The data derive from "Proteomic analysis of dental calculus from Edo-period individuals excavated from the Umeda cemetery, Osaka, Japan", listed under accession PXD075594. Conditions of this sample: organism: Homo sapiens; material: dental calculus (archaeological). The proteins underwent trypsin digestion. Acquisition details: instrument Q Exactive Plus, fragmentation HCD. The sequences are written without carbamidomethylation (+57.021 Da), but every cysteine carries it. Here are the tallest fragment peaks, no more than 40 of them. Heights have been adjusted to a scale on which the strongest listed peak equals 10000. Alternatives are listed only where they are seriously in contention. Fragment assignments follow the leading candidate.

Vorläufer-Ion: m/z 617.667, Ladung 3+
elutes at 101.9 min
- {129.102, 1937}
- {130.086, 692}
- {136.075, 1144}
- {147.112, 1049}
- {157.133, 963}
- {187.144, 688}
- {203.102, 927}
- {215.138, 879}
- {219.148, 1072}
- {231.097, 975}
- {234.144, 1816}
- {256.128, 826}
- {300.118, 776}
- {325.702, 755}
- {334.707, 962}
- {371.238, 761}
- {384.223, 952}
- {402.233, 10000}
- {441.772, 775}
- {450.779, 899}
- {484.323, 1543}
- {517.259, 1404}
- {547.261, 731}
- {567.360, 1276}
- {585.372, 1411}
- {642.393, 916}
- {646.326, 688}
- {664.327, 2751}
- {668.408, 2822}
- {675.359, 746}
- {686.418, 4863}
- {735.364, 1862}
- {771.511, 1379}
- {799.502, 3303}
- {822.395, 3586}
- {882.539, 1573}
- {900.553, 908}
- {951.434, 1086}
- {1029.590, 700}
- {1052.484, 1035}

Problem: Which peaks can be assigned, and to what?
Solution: y1 +K at 147.11, y2 +S at 234.14, y4 +PA at 402.23, y5 +D at 517.26, y6 +F at 664.33, y7 +A at 735.36, y8 +S at 822.40, y9 +Q[+0.9840] at 951.43, y10 +T at 1052.48, b3 +RTL at 371.24, b4 +L at 484.32, b5 +T at 585.37, b6 +T at 686.42, b7 +L at 799.50, b8 +T at 900.55, b8++ at 450.78, b9 +Q[+0.9840] at 1029.59, y1-H2O at 129.10, y1-NH3 at 130.09, y4-H2O at 384.22, b5-H2O at 567.36, b6-H2O at 668.41, b6-H2O++ at 334.71, b8-H2O at 882.54, b8-H2O++ at 441.77, a7 at 771.51, TL-CO internal at 187.14, TT internal at 203.10, TL internal at 215.14, TQ[+0.9840] internal at 231.10, PAS internal at 256.13

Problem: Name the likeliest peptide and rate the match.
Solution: RTLLTTLTQ[+0.9840]SAFDPASK, 99%

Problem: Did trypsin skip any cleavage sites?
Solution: 1: after R1.